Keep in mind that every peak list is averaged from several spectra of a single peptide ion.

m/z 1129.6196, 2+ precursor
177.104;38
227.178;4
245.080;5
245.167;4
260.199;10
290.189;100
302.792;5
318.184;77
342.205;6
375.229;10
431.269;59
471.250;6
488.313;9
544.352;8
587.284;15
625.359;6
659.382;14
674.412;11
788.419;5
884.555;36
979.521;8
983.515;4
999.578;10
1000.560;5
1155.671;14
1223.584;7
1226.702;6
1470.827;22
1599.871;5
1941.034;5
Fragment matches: y2 +IK 260.199, y3 +D 375.229, y4 +I 488.313, y6 +SV 674.412, y8 +PI 884.555, y9 +D 999.578, y11 +GV 1155.671, y12 +A 1226.702, y14 +PF 1470.827, y15 +E 1599.871, b2 +(cam)-FI 318.184, b3 +L 431.269, b4 +L 544.352, b5 +D 659.382, b6 +E 788.419, a1 177.104, a2 290.189, internal IL 227.178, internal DE 245.080, internal LLD 342.205, internal LLDE 471.250, internal PFAGVD 587.284, internal PISVID 625.359
Interpretation: (cam)-FILLDEPFAGVDPISVIDIK
Assignment confidence: very strong, 99%
Mods: carbamidomethylation on the N-terminus; Chemical formula: C107H168N22O31; Theoretical neutral mass: 2257.2246 Da; Matched intensity: 93%; Backbone bonds with an ion: 13 of 19; Protein match: Lipopolysaccharide export system ATP-binding protein LptB (lptB, P0A9V1); Residues: 158-177; Species: Escherichia coli

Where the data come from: The sample was sourced from Escherichia coli. Fragmentation | HCD.